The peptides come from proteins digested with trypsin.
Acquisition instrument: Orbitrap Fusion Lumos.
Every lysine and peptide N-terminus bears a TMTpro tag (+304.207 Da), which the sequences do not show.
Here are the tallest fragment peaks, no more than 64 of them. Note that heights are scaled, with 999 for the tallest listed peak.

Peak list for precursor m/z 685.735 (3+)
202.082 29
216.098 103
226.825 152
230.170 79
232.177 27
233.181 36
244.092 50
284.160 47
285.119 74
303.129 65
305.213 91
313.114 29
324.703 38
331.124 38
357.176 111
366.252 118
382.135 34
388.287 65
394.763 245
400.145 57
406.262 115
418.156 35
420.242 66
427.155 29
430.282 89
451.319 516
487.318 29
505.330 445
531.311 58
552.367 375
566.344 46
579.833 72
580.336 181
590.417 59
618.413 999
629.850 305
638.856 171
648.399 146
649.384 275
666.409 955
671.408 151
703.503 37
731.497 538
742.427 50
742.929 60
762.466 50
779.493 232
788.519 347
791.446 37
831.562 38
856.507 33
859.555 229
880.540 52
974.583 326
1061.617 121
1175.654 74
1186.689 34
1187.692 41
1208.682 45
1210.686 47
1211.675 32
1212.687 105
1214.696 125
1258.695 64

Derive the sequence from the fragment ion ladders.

The uncharged mass of the precursor at m/z 685.735 (3+) is 2054.183 Da.

y series from the C-terminal end, starting value H2O + H+ (19.018):
y1 451.319: +432.301 = K(+304.21)
y2 552.367: +101.048 = T
y3 666.409: +114.042 = N
y4 779.493: +113.084 = L/I
y5 880.540: +101.047 = T
End of the y ladder to MH+: 1174.65 = a stretch of undetermined residues

From the N-terminus, the b series, with one proton (1.007) as its origin:
b1 406.262: +405.255 = T with the terminal +304.21
b2 505.330: +99.068 = V
b3 618.413: +113.083 = L/I
b4 731.497: +113.084 = L/I
b5 788.519: +57.022 = G
b6 859.555: +71.036 = A
b7 974.583: +115.028 = D
b8 1061.617: +87.034 = S
b9 1175.654: +114.037 = N

Sequence matched: TVILGADSNTINTK (theoretical mass 2054.187 Da). The masses do not tell L from I, so that choice is not read from the ladders.

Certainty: 99%
Labelled peaks:
202.082: SN internal
216.098: NT internal
244.092: GAD internal
285.119: SNT-H2O internal
303.129: SNT internal
305.213: cleaved tag
324.703: y3-H2O++
331.124: GADS internal
357.176: LGAD internal
406.262: b1
418.156: DSNT internal
451.319: y1
487.318: b2-H2O
505.330: b2
552.367: y2
590.417: a3
618.413: b3
648.399: y3-H2O
649.384: y3-NH3
666.409: y3
703.503: a4
731.497: b4
762.466: y4-NH3
779.493: y4
788.519: b5
831.562: a6
859.555: b6
880.540: y5
974.583: b7
1061.617: b8
1175.654: b9
1258.695: b10-H2O